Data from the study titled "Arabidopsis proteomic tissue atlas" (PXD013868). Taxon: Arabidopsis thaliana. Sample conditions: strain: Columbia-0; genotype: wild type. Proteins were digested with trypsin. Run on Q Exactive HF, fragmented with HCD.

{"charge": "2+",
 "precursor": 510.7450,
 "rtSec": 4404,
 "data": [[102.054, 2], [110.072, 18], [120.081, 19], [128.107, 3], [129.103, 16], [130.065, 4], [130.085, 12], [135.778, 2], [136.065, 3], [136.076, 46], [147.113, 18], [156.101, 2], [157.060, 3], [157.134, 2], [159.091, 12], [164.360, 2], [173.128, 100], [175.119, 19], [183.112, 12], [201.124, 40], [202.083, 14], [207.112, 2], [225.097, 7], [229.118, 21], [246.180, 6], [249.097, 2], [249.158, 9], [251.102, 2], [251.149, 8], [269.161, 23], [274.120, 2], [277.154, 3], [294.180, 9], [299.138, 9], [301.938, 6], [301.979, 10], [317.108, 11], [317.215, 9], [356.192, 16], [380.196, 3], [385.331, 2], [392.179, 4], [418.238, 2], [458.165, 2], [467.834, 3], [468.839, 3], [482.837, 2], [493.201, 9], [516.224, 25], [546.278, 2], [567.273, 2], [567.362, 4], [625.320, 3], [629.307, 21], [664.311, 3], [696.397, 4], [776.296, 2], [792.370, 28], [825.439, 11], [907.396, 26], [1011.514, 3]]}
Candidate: IDYLC(cam)SHL
Match confidence: very high
Elemental formula: C45H69N11O14S; Explained intensity: 41%; Bonds covered: 6 of 7; Peptide ends: one end was not made by the enzyme
Fragment matches:
269.161 y2
356.192 y3
516.224 y4
629.307 y5
792.370 y6
907.396 y7
229.118 b2
392.179 b3
251.149 y2-H2O
201.124 a2
110.072 imm. H
136.076 imm. Y